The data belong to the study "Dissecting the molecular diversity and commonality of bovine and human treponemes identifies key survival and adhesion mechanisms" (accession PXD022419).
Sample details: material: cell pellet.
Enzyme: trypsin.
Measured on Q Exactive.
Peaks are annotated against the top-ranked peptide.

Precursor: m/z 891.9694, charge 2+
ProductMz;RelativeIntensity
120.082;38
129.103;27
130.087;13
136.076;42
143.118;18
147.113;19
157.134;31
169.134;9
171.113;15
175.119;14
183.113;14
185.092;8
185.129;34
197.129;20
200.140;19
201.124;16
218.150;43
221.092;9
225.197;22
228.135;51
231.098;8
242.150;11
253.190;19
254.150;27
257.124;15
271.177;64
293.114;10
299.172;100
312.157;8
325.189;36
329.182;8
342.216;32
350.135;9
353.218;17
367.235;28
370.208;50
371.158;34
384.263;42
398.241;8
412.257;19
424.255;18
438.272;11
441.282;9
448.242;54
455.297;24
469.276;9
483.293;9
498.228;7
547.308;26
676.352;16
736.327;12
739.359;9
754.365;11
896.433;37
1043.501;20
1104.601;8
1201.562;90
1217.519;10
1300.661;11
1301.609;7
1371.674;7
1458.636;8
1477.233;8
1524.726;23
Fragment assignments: imm(F) at 120.082 | y1-H2O at 129.103 | y1-NH3 at 130.087 | imm(Y) at 136.076 | int(GL-CO) at 143.118 | y1 at 147.113 | a2 at 157.134 | int(GL) at 171.113 | b2 at 185.129 | y2-H2O at 200.140 | y2-NH3 at 201.124 | y2 at 218.150 | int(GY) at 221.092 | int(GGL) at 228.135 | int(TE) at 231.098 | b3 at 242.150 | a4 at 271.177 | int(YE) at 293.114 | b4 at 299.172 | y3-H2O at 329.182 | int(GYE) at 350.135 | a5 at 384.263 | b5 at 412.257 | y4 at 448.242 | a6 at 455.297 | b6 at 483.293 | y5 at 547.308 | y6 at 676.352 | y8 at 896.433 | y9 at 1043.501 | y11 at 1201.562 | y13 at 1371.674
Call: LAGGLAVGTFGYEVTEAK [very high]
Calculated monoisotopic mass: 1781.9200 Da
Mass error: +2.4 ppm
Backbone bonds with an ion: 13 of 17
From protein: Outer membrane protein beta-barrel domain-containing protein (HMPREF9195_00661, A0AA87TFW9)
Position in protein: 117-134
Measured neutral mass: 1781.924 Da